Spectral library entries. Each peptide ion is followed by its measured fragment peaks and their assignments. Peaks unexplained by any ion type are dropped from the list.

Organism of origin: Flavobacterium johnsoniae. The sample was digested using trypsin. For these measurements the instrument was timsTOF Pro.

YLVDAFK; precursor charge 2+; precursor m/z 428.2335
215.1010	5	int(VD)
249.1580	17	a2
277.1530	6	b2
286.1410	7	int(VDA)
294.1830	15	y2
328.1870	16	int(LVD)
365.2190	21	y3
399.2250	8	int(LVDA)
433.2110	5	int(VDAF)
462.2280	4	y4-H2O
480.2430	41	y4
561.3030	2	y5-H2O
579.3170	100	y5
692.3990	61	y6
How sure: 99%

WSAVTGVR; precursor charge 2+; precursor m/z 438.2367
274.1180	2	b2
331.2060	5	y3
359.1910	2	int(SAVT)
415.2260	5	y4-NH3
432.2560	29	y4
531.3290	22	y5
602.3610	72	y6
671.3770	3	y7-H2O
689.3920	100	y7
How sure: 90%

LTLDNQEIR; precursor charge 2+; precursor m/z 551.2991
215.1420	1	b2
288.2020	1	y2
310.2120	5	b3-H2O
330.1650	2	int(TLD)
358.1360	1	int(DNQ)
417.2440	6	y3
425.2410	1	b4-H2O
435.7180	10	y7-NH3^2
443.2520	2	b4
444.2310	6	y7^2
487.1770	4	int(DNQE)
494.7570	1	y8^2
545.3060	12	y4
642.3160	2	y5-NH3
659.3460	47	y5
668.3280	1	b6-NH3
756.3640	4	y6-H2O
757.3500	15	y6-NH3
774.3760	100	y6
869.4490	3	y7-H2O
870.4350	7	y7-NH3
887.4600	94	y7
970.4990	7	y8-H2O
988.5070	59	y8
How sure: 99%

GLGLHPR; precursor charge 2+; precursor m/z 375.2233
228.1360	1	b3
255.1430	3	y2-NH3
272.1720	27	y2
308.1720	11	int(GLH)
392.2030	5	y3-NH3
409.2310	19	y3
505.2850	2	y4-NH3
522.3250	7	y4
562.3150	9	y5-NH3
579.3370	100	y5
692.4270	3	y6
How sure: 99%